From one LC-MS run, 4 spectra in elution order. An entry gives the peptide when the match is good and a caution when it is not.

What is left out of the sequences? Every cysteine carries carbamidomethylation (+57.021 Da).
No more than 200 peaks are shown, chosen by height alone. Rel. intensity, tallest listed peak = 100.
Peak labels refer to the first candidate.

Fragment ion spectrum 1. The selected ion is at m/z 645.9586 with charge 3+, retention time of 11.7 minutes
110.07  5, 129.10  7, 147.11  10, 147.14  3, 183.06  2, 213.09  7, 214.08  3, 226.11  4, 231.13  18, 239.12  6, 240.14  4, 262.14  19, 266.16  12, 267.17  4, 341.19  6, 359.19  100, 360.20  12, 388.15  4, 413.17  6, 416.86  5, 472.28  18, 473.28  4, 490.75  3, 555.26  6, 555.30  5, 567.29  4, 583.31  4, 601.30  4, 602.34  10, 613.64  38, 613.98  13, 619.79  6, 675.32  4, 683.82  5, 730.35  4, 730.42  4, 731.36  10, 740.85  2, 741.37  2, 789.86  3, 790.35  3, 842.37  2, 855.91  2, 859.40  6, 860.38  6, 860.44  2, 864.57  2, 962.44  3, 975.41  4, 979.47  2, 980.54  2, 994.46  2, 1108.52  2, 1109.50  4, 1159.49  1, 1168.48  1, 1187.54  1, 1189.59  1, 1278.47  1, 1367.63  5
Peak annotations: 359.19 (y3), 262.14 (y2), 472.28 (y4), 266.16 (b2), 360.20 (y3 M+1), 147.11 (y1), 213.09 (int. PD), 859.40 (y7), 110.07 (imm. H), 683.82 (b12-H3PO4++), 730.35 (y6), 583.31 (y5-H2O), 473.28 (y4 M+1), 962.44 (b8), 979.47 (b9-H3PO4), 1108.52 (b10-H3PO4), 842.37 (y7-NH3)
Ranking:
1. KHTSLLS(+79.97)DDEEEIPDK (possible, 45%)
2. KHTS(+79.97)LLSDDEEEIPDK (unlikely, 30%)
3. KHT(+79.97)SLLSDDEEEIPDK (unlikely, 20%)

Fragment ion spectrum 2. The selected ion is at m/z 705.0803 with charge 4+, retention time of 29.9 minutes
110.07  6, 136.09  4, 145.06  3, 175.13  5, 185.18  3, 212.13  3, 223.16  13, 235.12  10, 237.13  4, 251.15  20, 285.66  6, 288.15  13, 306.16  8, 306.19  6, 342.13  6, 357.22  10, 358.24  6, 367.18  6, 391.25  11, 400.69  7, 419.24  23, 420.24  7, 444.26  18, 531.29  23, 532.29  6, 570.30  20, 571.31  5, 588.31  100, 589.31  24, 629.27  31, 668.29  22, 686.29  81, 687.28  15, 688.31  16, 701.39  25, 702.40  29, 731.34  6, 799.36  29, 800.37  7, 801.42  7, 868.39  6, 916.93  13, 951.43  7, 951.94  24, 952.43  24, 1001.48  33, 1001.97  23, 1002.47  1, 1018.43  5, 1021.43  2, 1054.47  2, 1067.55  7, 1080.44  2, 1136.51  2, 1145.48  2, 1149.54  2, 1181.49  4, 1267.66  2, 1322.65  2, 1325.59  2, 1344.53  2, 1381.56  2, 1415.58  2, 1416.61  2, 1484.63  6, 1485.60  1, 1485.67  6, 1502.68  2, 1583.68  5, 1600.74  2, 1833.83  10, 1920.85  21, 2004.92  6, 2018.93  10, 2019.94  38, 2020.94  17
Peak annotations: 588.31 (y6-H3PO4), 686.29 (y6), 629.27 (y5), 799.36 (y7), 701.39 (y7-H3PO4), 951.94 (b18-NH3++), 589.31 (y6-H3PO4 M+1), 419.24 (b4), 1001.97 (y18++), 531.29 (y5-H3PO4), 668.29 (y18+++), 251.15 (int. HL), 444.26 (y4-H3PO4), 288.15 (b3-H2O), 916.93 (b17++), 391.25 (a4), 235.12 (int. PH), 357.22 (y3-H3PO4), 2018.93 (b19), 306.16 (b3), 800.37 (y7 M+1), 951.43 (b18-H2O++), 420.24 (b4 M+1), 532.29 (y5-H3PO4 M+1), 110.07 (imm. H), 1002.47 (y18++ M+1)
Ranking:
1. APHLPGNQNNESTHTYASVIGSSLS(+79.97)R (likely, 80%)
2. APHLPGNQNNESTHTYASVIGSS(+79.97)LSR (unlikely, 10%)

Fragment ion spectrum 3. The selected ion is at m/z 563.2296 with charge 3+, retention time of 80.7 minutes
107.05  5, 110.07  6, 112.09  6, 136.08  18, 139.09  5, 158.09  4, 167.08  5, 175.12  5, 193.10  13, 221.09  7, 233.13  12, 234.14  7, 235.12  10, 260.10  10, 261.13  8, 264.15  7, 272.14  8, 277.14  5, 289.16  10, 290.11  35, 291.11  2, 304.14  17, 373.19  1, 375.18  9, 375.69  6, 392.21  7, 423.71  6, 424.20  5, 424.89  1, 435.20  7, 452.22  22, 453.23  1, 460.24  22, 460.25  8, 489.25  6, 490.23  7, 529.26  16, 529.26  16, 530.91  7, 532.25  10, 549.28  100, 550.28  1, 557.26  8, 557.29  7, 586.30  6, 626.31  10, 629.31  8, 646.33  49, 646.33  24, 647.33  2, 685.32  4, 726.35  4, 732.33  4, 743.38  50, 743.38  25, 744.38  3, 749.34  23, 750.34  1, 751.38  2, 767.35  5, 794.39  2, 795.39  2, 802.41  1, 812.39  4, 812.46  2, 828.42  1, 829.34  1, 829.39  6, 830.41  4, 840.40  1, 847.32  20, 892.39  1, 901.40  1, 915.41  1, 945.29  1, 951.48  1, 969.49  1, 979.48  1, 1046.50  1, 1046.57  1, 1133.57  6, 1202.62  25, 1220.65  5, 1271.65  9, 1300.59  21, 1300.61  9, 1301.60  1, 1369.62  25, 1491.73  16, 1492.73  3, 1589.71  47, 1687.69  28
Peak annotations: 549.28 (y5), 290.11 (b3-H3PO4), 1202.62 (y11-H3PO4), 743.38 (y7), 1369.62 (y12-H3PO4), 646.33 (y6), 452.22 (y4), 1300.59 (y11), 847.32 (b7-H3PO4), 136.08 (imm. Y), 193.10 (a2), 289.16 (y3), 532.25 (y5-NH3), 235.12 (int. PH), 629.31 (y6-NH3), 272.14 (y3-NH3), 435.20 (y4-NH3), 221.09 (b2), 110.07 (imm. H), 175.12 (y1), 158.09 (y1-NH3), 812.39 (y8-H3PO4), 685.32 (y12-H3PO4++), 726.35 (y7-NH3), 744.38 (y7 M+1), 647.33 (y6 M+1), 453.23 (y4 M+1), 945.29 (b7), 550.28 (y5 M+1), 1301.60 (y11 M+1)
Ranking:
1. GYS(+79.97)PHRS(+79.97)PPPYGGR (confident, 99%)

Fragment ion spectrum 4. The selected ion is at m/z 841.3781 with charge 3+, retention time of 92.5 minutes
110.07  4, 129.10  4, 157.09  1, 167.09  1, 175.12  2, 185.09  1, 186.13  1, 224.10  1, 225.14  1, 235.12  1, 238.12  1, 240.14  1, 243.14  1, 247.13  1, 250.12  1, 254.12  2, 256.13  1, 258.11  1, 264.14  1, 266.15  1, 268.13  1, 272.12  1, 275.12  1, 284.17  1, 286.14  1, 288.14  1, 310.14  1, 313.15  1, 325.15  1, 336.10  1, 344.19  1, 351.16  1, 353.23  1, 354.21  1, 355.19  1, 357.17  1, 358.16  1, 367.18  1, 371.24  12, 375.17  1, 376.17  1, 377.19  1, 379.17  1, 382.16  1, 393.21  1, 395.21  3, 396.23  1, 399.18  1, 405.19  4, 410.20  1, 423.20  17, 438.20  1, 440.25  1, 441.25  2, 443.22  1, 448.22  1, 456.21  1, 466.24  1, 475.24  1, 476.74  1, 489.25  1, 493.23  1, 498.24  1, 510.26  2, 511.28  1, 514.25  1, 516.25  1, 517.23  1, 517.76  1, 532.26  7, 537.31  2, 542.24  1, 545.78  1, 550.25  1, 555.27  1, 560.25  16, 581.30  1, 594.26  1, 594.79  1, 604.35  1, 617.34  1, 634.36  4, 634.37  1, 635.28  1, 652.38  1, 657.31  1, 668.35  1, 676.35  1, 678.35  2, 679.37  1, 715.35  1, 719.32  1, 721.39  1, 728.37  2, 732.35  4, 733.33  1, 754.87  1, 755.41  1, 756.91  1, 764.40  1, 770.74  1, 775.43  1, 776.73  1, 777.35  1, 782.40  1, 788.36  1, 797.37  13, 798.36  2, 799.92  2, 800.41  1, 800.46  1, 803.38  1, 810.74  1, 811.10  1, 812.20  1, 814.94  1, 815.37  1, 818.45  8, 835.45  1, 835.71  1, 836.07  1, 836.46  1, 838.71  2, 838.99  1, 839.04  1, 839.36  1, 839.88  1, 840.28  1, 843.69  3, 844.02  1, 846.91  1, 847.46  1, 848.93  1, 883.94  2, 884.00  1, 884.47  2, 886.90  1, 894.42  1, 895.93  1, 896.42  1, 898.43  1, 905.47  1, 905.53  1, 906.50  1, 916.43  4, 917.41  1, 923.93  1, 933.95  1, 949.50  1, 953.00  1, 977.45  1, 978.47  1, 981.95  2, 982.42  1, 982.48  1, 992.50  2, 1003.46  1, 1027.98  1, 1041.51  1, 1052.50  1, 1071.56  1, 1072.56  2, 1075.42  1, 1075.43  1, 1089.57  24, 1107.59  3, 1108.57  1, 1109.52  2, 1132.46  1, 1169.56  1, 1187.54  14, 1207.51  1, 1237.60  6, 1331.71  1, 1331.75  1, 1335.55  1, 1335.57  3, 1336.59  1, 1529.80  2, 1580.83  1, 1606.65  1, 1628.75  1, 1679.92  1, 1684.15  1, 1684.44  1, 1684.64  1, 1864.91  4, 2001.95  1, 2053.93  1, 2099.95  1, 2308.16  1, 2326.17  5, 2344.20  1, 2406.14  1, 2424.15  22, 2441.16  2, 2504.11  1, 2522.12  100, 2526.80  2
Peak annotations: 2522.12 (precursor), 1089.57 (y11-H3PO4), 423.20 (b4), 560.25 (b5), 1187.54 (y11), 797.37 (b8-H3PO4), 371.24 (y3), 818.45 (y8-H3PO4), 532.26 (a5), 1237.60 (b13-H3PO4), 405.19 (b4-H2O), 732.35 (y6), 916.43 (y8), 1864.91 (y19-H3PO4), 634.36 (y6-H3PO4), 110.07 (imm. H), 395.21 (a4), 1335.57 (b13), 992.50 (y10-H3PO4), 537.31 (y5-H3PO4), 1529.80 (y16-H3PO4), 1109.52 (b12-H3PO4), 981.95 (y19++), 175.12 (y1), 905.47 (y9-H3PO4), 542.24 (b5-H2O), 1075.43 (b10-H2O), 272.12 (int. PSS), 186.13 (y3++), 235.12 (int. HP), 440.25 (y4-H3PO4), 1003.46 (y9), 2053.93 (b21-H3PO4), 185.09 (b2), 898.43 (y8-H2O), 555.27 (b12-H3PO4++), 493.23 (y9-H2O++), 657.31 (b6), 354.21 (y3-NH3), 715.35 (y14++), 286.14 (b3), 721.39 (y7-H3PO4), 846.91 (b18-H3PO4++), 1169.56 (y11-H2O), 754.87 (b16-H3PO4++), 353.23 (y3-H2O), 894.42 (b9-H3PO4), 2099.95 (y20), 443.22 (int. HHPA), 886.90 (b18-H2O++), 1331.71 (y14-H3PO4), 498.24 (b10-H3PO4++), 1052.50 (b11-H3PO4), 157.09 (a2), 376.17 (int. THH), 358.16 (y6-NH3++), 2001.95 (y20-H3PO4), 835.71 (precursor-NH3+++), 313.15 (int. PTGG), 1132.46 (b11-H2O), 268.13 (b3-H2O), 456.21 (int. PSSPS), 1207.51 (b12), 1336.59 (b13 M+1)
Ranking:
1. (+42.01)-AATHHPAS(+79.97)PTGGKPSSPSPPS(+79.97)PVR (probable, 90%)

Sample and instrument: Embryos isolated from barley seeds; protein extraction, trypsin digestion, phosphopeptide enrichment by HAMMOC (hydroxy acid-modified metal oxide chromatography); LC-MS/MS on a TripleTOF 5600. The sample: organism: Hordeum vulgare; material: seed embryo; extract: phosphopeptide enrichment (HAMMOC). Enzyme: trypsin. MS/MS acquired on TripleTOF 5600.